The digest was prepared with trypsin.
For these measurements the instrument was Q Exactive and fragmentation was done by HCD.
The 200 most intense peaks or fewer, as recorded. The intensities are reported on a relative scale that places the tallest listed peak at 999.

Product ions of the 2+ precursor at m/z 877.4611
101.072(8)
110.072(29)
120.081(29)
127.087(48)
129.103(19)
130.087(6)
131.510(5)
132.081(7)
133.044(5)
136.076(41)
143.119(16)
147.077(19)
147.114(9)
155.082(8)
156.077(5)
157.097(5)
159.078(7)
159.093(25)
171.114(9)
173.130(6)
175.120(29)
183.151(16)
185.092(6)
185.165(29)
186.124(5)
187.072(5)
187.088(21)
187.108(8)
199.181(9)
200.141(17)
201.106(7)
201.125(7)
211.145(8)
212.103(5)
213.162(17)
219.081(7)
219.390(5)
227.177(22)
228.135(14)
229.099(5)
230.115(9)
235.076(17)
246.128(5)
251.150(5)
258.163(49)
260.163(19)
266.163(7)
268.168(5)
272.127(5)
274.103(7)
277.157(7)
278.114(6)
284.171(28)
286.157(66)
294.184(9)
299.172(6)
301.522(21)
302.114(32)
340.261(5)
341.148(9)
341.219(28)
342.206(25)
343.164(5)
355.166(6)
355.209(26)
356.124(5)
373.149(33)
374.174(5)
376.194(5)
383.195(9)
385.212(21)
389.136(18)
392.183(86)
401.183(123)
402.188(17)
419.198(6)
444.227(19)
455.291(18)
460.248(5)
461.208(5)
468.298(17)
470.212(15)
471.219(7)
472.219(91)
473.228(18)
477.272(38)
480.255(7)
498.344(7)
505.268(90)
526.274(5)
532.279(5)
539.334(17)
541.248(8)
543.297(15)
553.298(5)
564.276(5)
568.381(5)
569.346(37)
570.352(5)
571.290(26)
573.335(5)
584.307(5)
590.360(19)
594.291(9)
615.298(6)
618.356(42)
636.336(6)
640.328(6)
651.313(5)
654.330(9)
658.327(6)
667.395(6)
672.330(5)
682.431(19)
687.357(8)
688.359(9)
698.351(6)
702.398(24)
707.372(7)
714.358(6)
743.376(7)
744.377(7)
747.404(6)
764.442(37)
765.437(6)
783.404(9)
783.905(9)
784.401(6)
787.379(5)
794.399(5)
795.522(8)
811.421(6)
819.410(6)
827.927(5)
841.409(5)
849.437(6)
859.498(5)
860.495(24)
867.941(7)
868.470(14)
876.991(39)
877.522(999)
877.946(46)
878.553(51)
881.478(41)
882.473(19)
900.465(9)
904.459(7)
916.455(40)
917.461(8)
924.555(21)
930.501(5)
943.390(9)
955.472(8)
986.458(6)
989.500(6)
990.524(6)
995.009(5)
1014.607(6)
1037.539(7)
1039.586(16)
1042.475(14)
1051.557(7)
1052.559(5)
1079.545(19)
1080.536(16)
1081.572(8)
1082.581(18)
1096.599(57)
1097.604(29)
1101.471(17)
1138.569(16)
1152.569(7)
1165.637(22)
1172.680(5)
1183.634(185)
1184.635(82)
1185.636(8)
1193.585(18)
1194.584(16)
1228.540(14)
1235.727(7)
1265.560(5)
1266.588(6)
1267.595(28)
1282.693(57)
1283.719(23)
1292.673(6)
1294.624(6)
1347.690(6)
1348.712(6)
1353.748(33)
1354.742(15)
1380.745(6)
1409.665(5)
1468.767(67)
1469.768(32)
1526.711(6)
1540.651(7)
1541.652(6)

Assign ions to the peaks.
  110.07 immonium H
  129.10 y1-H2O
  130.09 y1-NH3
  143.12 AV-CO internal
  147.11 y1
  159.08 DA-CO internal
  159.09 immonium W
  171.11 AV internal
  187.07 DA internal
  187.11 VS internal
  199.18 LI-CO internal
  227.18 LI internal
  258.16 a2
  266.16 y2-H2O
  284.17 y2
  286.16 b2
  302.11 WD internal
  355.21 y3
  373.15 WDA internal
  401.18 b3
  402.19 b3 M+1
  444.23 a4
  468.30 y4
  472.22 b4
  543.30 a5
  569.35 y5
  570.35 y5 M+1
  571.29 b5
  658.33 b6
  682.43 y6
  795.52 y7
  819.41 y15-NH3++
  827.93 y15++
  868.47 precursor-H2O++
  924.56 y8
  1039.59 y9
  1096.60 y10
  1097.60 y10 M+1
  1165.64 y11-H2O
  1183.63 y11
  1184.64 y11 M+1
  1185.64 y11 M+2
  1282.69 y12
  1353.75 y13
  1354.74 y13 M+1
  1468.77 y14
  1469.77 y14 M+1

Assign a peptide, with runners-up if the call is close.
VWDAVSGDELITLAHK
Chance of being right: 99%

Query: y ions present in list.
y1, y2, y3, y4, y5, y6, y7, y8, y9, y10, y11, y12, y13, y14 and y15.

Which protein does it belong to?
Serine-threonine kinase receptor-associated protein (STRAP, Q5ZL33, Gallus gallus), residues 85 to 100.